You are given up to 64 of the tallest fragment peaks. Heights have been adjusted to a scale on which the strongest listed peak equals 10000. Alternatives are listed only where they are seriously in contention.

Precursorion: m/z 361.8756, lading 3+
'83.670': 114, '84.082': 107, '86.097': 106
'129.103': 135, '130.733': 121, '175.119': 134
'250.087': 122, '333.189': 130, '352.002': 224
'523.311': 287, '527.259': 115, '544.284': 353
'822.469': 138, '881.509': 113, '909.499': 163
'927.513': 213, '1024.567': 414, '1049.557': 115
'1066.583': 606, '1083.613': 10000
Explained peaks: y1 +R 175.119, y3 +AS 333.189, y5 +PN 544.284, y8 +RLN 927.513, b7 822.469, b8 +S 909.499, y5-NH3 527.259, b4-NH3 523.311, a8 881.509, p 1083.613, immonium L/I 86.097
Ranking:
* RRLNPNASR	90%
Modifications: none; Molecular formula: C43H78N20O13; Precursor error: -0.7 ppm; Bond coverage: 5 of 8; Protein's organism: Homo sapiens; Measured neutral mass: 1082.605 Da

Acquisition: Sample origin: Homo sapiens. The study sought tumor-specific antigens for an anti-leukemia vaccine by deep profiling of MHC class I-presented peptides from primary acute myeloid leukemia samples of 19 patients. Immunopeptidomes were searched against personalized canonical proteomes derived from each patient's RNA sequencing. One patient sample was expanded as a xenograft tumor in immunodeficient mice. Recorded for this sample: material: xenograft tumor from NSG mouse; clinical group: acute myeloid leukemia; extract: MHC class I peptides. Prep note: protease digestion skipped. The spectra were recorded on Q Exactive HF.